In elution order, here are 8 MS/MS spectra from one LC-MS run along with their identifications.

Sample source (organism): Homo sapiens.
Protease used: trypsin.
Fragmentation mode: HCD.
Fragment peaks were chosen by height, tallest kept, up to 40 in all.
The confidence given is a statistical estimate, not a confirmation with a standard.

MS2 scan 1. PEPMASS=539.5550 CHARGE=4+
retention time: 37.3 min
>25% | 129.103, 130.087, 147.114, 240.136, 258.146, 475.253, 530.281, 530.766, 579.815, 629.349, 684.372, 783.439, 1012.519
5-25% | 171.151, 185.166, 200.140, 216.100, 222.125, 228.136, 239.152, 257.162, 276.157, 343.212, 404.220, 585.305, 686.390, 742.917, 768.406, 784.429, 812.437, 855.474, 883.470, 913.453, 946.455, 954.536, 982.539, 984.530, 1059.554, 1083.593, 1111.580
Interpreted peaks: 147.114 [y(1) +K], 276.157 [y(2) +E], 404.220 [y(4) +GA], 475.253 [y(5) +A], 946.455 [y(9)], 1059.554 [y(10) +L], 530.281 [y(10)^2], 579.815 [y(11)^2 +V], 629.349 [y(12)^2 +V], 742.917 [y(14)^2 +NL], 257.162 [b(2) +KQ], 129.103 [y(1)-H2O], 130.087 [y(1)-NH3], 258.146 [y(2)-H2O], 239.152 [b(2)-H2O], 240.136 [b(2)-NH3], 768.406 [b(7)-NH3], 200.140 [int KA], 216.100 [int SQ], 228.136 [int NL]
ID: KQKASQNLVVLAREDAGAEK (confidence 0.99)
Monoisotopic mass: 2154.1757 Da | Bonds covered: 10 of 19 | From protein: Protein unc-45 homolog A (UNC45A, Q9H3U1) | Protein positions: 171-190 | Observed mass: 2154.191 Da

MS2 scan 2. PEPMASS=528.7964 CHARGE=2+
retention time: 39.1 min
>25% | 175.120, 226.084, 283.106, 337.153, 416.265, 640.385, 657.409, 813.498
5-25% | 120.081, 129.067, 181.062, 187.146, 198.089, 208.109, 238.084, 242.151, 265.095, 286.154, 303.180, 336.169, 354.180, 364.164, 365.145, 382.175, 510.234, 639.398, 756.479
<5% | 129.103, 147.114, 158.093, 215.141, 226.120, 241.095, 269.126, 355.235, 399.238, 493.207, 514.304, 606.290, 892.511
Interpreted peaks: 175.120 [y(1) +R], 303.180 [y(2) +Q], 416.265 [y(3) +L], 657.409 [y(5) +QL], 756.479 [y(6) +V], 813.498 [y(7) +G], 158.093 [y(1)-NH3], 286.154 [y(2)-NH3], 399.238 [y(3)-NH3], 640.385 [y(5)-NH3], 226.084 [b(2)-H2O], 283.106 [b(3)-H2O], 382.175 [b(4)-H2O], 510.234 [b(5)-H2O], 242.151 [int QL], 355.235 [int QLL]
ID: (+42.01)-SNGVQLLQR (confidence 0.99)
Monoisotopic mass: 1055.5724 Da | Bonds covered: 6 of 8 | From protein: Protein unc-45 homolog A (UNC45A, Q9H3U1) | Protein positions: 194-202 | Observed mass: 1055.578 Da

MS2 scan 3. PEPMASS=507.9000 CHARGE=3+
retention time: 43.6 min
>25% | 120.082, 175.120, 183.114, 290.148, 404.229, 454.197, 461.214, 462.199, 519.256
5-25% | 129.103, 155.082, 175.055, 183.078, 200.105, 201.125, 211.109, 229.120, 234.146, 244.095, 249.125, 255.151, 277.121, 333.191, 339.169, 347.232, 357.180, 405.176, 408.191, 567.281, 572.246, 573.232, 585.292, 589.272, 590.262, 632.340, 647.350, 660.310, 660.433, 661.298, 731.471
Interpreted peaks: 175.120 [y(1) +R], 290.148 [y(2) +D], 405.176 [y(3) +N(+0.98)], 462.199 [y(4) +G], 590.262 [y(5) +Q], 661.298 [y(6) +A], 229.120 [b(2) +EV], 357.180 [b(3) +Q], 585.292 [b(5) +DL], 572.246 [y(5)-H2O], 573.232 [y(5)-NH3], 211.109 [b(2)-H2O], 339.169 [b(3)-H2O], 454.197 [b(4)-H2O], 567.281 [b(5)-H2O], 201.125 [a(2)], 200.105 [int AQ], 244.095 [int QD], 249.125 [int FE-CO], 277.121 [int FE], 120.082 [immonium F]
ID: EVQDLFEAQGN(+0.98)DR (confidence 0.99)
Monoisotopic mass: 1520.6743 Da | Bonds covered: 9 of 12 | From protein: Protein unc-45 homolog A (UNC45A, Q9H3U1) | Protein positions: 807-819 | Observed mass: 1520.678 Da

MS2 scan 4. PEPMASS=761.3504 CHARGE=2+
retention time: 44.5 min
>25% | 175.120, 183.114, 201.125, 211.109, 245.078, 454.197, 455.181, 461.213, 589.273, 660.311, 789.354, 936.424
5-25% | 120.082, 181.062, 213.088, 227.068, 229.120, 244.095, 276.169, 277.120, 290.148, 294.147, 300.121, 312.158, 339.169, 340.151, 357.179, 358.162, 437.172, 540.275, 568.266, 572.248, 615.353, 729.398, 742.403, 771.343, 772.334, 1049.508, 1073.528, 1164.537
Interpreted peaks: 175.120 [y(1) +R], 290.148 [y(2) +D], 461.213 [y(4) +GN], 589.273 [y(5) +Q], 660.311 [y(6) +A], 789.354 [y(7) +E], 936.424 [y(8) +F], 1049.508 [y(9) +L], 1164.537 [y(10) +D], 229.120 [b(2) +EV], 358.162 [b(3) +Q(+0.98)], 572.248 [y(5)-NH3], 771.343 [y(7)-H2O], 772.334 [y(7)-NH3], 211.109 [b(2)-H2O], 340.151 [b(3)-H2O], 455.181 [b(4)-H2O], 568.266 [b(5)-H2O], 201.125 [a(2)], 245.078 [int Q(+0.98)D], 277.120 [int FE], 120.082 [immonium F]
ID: EVQ(+0.98)DLFEAQGNDR (confidence 0.90); or EVQDLFEAQGNDR selected as M+1 (confidence 0.10)
The extra dalton could be deamidation or an isotope peak.
Monoisotopic mass: 1520.6743 Da | Bonds covered: 10 of 12 | From protein: Protein unc-45 homolog A (UNC45A, Q9H3U1) | Protein positions: 807-819 | Observed mass: 1520.686 Da

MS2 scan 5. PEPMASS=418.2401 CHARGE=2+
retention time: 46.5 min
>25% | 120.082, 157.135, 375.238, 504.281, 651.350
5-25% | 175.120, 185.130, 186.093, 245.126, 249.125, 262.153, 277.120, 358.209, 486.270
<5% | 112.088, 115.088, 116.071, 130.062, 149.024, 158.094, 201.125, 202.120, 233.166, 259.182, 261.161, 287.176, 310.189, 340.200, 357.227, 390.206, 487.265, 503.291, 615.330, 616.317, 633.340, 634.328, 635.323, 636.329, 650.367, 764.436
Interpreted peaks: 175.120 [y(1) +R], 262.153 [y(2) +S], 375.238 [y(3) +L], 504.281 [y(4) +Q(+0.98)], 651.350 [y(5) +F], 764.436 [y(6) +L], 185.130 [b(2) +AL], 158.094 [y(1)-NH3], 245.126 [y(2)-NH3], 357.227 [y(3)-H2O], 358.209 [y(3)-NH3], 486.270 [y(4)-H2O], 633.340 [y(5)-H2O], 634.328 [y(5)-NH3], 157.135 [a(2)], 201.125 [int LS], 233.166 [int LF-CO], 249.125 [int FQ(+0.98)-CO], 261.161 [int LF], 277.120 [int FQ(+0.98)], 390.206 [int LFQ(+0.98)], 503.291 [int LFQ(+0.98)L], 112.088 [immonium R-NH3], 120.082 [immonium F]
ID: ALFQ(+0.98)LSR (confidence 0.99)
Monoisotopic mass: 834.4600 Da | Bonds covered: 6 of 6 | From protein: Protein unc-45 homolog A (UNC45A, Q9H3U1) | Protein positions: 573-579 | Observed mass: 834.466 Da

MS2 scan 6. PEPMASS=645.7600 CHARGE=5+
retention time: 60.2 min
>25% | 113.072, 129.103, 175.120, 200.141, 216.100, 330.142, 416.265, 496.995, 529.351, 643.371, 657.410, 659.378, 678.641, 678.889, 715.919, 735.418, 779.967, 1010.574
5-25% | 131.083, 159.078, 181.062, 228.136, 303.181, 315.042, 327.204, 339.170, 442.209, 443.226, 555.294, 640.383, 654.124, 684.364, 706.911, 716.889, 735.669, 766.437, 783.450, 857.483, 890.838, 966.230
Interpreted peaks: 175.120 [y(1) +R], 303.181 [y(2) +Q], 416.265 [y(3) +L], 529.351 [y(4) +L], 657.410 [y(5) +Q], 659.378 [y(11)^2], 715.919 [y(12)^2 +I], 779.967 [y(13)^2 +K], 857.483 [y(23)^3], 640.383 [y(5)-NH3], 706.911 [y(12)-H2O^2], 327.204 [int NLV], 330.142 [int SQN], 443.226 [int SQNL]
ID: (+42.01)-ASQNLVVLAREDAGAEKIFRSNGVQLLQR (confidence 0.90)
Monoisotopic mass: 3223.7426 Da | Bonds covered: 9 of 28 | From protein: Protein unc-45 homolog A (UNC45A, Q9H3U1) | Protein positions: 174-202 | Observed mass: 3223.764 Da

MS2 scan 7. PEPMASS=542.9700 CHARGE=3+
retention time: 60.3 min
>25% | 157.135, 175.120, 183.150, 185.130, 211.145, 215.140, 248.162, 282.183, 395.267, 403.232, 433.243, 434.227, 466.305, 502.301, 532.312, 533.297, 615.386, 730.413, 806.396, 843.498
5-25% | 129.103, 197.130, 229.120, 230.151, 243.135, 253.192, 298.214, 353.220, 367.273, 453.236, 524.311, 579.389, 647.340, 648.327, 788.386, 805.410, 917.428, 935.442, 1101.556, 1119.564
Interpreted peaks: 248.162 [y(2) +TK], 434.227 [y(4) +GQ(+0.98)], 533.297 [y(5) +V], 648.327 [y(6) +D], 806.396 [y(8) +GT], 935.442 [y(9) +E], 1119.564 [y(11) +AL], 185.130 [b(2) +AL], 298.214 [b(3) +I], 395.267 [b(4) +P], 579.389 [b(6) +LA], 129.103 [y(1)-H2O], 230.151 [y(2)-H2O], 788.386 [y(8)-H2O], 917.428 [y(9)-H2O], 1101.556 [y(11)-H2O], 157.135 [a(2)], 367.273 [a(4)], 282.183 [int PLA], 524.311 [int PLALE]
ID: ALIPLALEGTDVGQ(+0.98)TK (confidence 0.90)
Monoisotopic mass: 1625.8876 Da | Bonds covered: 11 of 15 | From protein: Protein unc-45 homolog A (UNC45A, Q9H3U1) | Protein positions: 692-707 | Observed mass: 1625.888 Da

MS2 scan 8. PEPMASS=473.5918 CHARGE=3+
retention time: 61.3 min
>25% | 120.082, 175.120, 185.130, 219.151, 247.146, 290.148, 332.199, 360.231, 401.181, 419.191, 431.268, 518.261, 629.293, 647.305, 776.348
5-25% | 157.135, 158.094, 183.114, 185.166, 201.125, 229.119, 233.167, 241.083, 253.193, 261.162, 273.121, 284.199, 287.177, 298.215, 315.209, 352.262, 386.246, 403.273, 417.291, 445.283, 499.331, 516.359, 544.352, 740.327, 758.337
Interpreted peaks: 175.120 [y(1) +R], 290.148 [y(2) +D], 419.191 [y(3) +E], 518.261 [y(4) +V], 647.305 [y(5) +E], 776.348 [y(6) +E], 247.146 [b(2) +VF], 360.231 [b(3) +L], 431.268 [b(4) +A], 544.352 [b(5) +L], 158.094 [y(1)-NH3], 273.121 [y(2)-NH3], 401.181 [y(3)-H2O], 629.293 [y(5)-H2O], 758.337 [y(6)-H2O], 219.151 [a(2)], 403.273 [a(4)], 516.359 [a(5)], 157.135 [int LA-CO], 185.130 [int LA], 201.125 [int VE-CO], 229.119 [int VE], 233.167 [int FL-CO], 261.162 [int FL], 284.199 [int ALV], 298.215 [int LAL], 332.199 [int FLA], 445.283 [int FLAL], 120.082 [immonium F]
ID: VFLALVEEVEDR (confidence 0.99)
Monoisotopic mass: 1417.7453 Da | Bonds covered: 10 of 11 | From protein: Protein unc-45 homolog A (UNC45A, Q9H3U1) | Protein positions: 670-681 | Observed mass: 1417.754 Da